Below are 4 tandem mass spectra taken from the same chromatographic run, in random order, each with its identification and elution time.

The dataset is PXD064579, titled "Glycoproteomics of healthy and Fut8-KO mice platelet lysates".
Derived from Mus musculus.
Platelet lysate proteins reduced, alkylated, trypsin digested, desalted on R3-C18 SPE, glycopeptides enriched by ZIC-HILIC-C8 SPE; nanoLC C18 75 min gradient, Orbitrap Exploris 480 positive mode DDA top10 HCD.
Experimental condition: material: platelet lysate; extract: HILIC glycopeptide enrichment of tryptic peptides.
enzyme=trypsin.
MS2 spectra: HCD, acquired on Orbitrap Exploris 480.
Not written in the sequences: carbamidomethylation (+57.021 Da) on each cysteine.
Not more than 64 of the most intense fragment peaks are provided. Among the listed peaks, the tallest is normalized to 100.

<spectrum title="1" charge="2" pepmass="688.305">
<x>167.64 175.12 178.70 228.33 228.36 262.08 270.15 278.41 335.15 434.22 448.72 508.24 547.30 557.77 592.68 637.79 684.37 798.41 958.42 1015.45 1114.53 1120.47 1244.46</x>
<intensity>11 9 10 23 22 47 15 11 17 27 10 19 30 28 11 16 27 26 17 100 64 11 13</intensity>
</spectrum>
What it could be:
1. TCVGCNHLVCR [99%]
Marked peaks:
1015.45 y8
1114.53 y9
262.08 b2
547.30 y4
557.77 y9++
684.37 y5
434.22 y3
798.41 y6
508.24 y8++
335.15 y2
958.42 y7
637.79 y10++
175.12 y1
tR = 31.1 min

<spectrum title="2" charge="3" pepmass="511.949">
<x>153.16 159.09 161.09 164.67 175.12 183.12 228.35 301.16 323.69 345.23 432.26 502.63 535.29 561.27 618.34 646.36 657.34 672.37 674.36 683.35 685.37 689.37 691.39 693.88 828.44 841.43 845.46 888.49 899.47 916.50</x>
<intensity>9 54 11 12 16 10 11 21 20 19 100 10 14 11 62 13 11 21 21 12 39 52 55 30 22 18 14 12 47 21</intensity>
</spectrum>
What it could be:
1. FGERALK[Carbamyl]AWSVAR [90%]
Marked peaks:
432.26 y4
618.34 y5
159.09 imm. W
689.37 y6
899.47 b8-NH3
685.37 y12-NH3++
693.88 y12++
828.44 b7-NH3
301.16 y5-NH3++
916.50 b8
674.36 b6
345.23 y3
175.12 y1
845.46 b7
646.36 a6
561.27 b5
tR = 58.7 min

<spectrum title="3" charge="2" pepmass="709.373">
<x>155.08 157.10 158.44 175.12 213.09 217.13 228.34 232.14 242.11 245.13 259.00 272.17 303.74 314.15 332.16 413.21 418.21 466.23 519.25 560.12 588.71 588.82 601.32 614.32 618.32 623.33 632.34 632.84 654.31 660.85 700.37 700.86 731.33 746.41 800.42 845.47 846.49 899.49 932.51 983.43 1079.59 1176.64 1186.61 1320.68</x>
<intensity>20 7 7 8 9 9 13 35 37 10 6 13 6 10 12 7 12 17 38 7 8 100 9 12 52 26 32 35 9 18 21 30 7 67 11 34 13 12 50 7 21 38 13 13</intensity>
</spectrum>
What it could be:
1. PGSPFSVKVTGEGR [99%]
Marked peaks:
588.82 y11++
746.41 y7
618.32 y6
932.51 y9
519.25 y5
1176.64 y11
242.11 b3
232.14 y2
845.47 y8
632.34 y12++
700.86 p-NH3++
623.33 y12-H2O++
700.37 p-H2O++
1079.59 y10
155.08 b2
660.85 y13++
1320.68 y13
1186.61 b12
332.16 int SPF
418.21 y4
899.49 b9
800.42 b8
245.13 int PF
314.15 int SPF-H2O
217.13 int PF-CO
654.31 b7-H2O
175.12 y1
tR = 52.0 min

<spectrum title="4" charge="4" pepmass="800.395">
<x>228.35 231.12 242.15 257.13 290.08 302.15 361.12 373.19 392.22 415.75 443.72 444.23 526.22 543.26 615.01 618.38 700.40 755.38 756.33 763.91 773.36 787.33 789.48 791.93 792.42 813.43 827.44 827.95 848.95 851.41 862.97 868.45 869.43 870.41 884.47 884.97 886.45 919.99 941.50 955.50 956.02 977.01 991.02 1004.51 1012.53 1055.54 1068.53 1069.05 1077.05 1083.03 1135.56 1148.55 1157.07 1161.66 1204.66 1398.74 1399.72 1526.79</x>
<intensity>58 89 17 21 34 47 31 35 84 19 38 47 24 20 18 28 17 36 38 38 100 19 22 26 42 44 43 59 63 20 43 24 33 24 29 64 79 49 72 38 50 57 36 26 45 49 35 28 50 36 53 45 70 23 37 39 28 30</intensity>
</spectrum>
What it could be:
1. MVAAATNNLCEAANAAVQGHASQEK[Carbamyl]LISSAK [85%]
2. something else [15%]
Marked peaks:
773.36 b8
231.12 b2
392.22 y4
886.45 b9
941.50 y18++
1157.07 y22++
848.95 y16++
977.01 y19++
1077.05 y21++
302.15 b3
444.23 b5
1148.55 y22-NH3++
1012.53 y20++
813.43 y15++
1398.74 y13
763.91 y14++
756.33 b8-NH3
1204.66 y11
755.38 y14-NH3++
373.19 b4
1068.53 y21-NH3++
290.08 int CE
869.43 b9-NH3
361.12 int CEA
1526.79 y14
884.47 y17++
618.38 y6
868.45 b9-H2O
789.48 y7
257.13 int AAN
242.15 int VAA
tR = 63.6 min